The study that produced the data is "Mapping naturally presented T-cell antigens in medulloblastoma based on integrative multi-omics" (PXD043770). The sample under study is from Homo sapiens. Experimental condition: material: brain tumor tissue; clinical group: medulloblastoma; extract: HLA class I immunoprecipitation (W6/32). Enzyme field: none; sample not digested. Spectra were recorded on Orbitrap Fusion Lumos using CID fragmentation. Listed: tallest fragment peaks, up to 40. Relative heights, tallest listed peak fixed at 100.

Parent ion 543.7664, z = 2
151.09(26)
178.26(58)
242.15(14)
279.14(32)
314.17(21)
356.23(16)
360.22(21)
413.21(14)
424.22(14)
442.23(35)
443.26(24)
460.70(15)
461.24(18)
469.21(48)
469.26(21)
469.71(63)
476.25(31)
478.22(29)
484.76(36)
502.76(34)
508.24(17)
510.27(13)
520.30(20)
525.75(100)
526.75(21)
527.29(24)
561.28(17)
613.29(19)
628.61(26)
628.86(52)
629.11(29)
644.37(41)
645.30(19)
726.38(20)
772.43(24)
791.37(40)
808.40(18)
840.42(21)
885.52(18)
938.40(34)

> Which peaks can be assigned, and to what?
y2+ (279.14), b4-H2O+ (424.22), b4+ (442.23), b8-H2O++ (469.21), b8-NH3++ (469.71), b8++ (478.22), y4+ (508.24), b5-H2O+ (561.28), y5+ (645.30), b7-NH3+ (791.37), b7+ (808.40), b8-NH3+ (938.40)

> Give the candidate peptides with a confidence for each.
{"QEALHTQM[+15.9949]L": "99%"}
Probably mixed in: AEIQGNINKV (2+, m/z 543.30): b3+ (314.17), y3+ (360.22), b6+ (613.29), y6+ (644.37), b7+ (726.38), y7+ (772.43), b8+ (840.42), y8+ (885.52)